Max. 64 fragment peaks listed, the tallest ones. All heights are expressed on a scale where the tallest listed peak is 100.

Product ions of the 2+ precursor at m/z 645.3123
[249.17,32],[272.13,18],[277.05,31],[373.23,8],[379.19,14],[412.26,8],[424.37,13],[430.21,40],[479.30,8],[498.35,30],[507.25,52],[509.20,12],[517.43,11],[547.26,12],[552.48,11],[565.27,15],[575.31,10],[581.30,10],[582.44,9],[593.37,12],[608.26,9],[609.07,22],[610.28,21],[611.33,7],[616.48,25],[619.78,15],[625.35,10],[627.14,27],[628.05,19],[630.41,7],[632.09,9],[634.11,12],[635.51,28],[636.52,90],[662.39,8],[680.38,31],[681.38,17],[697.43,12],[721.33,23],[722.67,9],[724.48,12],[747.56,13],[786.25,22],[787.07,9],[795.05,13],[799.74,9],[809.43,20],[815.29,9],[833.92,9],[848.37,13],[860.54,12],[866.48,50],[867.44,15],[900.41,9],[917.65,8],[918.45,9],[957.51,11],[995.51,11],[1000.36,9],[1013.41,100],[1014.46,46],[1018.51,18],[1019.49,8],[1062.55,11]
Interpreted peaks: 249.17: a2; 272.13: y2; 277.05: b2; 373.23: y3; 412.26: y4-H2O; 424.37: b3; 430.21: y4; 507.25: y9++; 575.31: y5-H2O; 593.37: y5; 636.52: parent-H2O++; 680.38: y6; 681.38: y6 isotope; 697.43: b6; 809.43: y7; 848.37: y8-H2O; 860.54: b7; 866.48: y8; 867.44: y8 isotope; 1000.36: b9-H2O; 1013.41: y9; 1014.46: y9 isotope; 1018.51: b9; 1019.49: b9 isotope
Leading candidate: YLFGESYGTPR, 99%
Theoretical neutral mass: 1288.6088 Da; Precursor error: +1.0 ppm; Intensity explained: 55%; Cleavages seen: 8 of 10; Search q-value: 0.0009; Observed mass: 1288.610 Da; Residues the ladder does not order: Y1-L2, P10-R11

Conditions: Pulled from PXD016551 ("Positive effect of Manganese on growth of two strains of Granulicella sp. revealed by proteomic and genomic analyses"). Origin (species): Granulicella sp. Experimental condition: strain: WH15; genome: CP042596; material: cells (cytosolic protein extract); time: day 4 of growth; medium: PSYL5 medium. The sample was digested using trypsin. Instrument: LTQ Orbitrap Velos; fragmentation: CID. The fragment scans are low resolution (about ±0.5 m/z).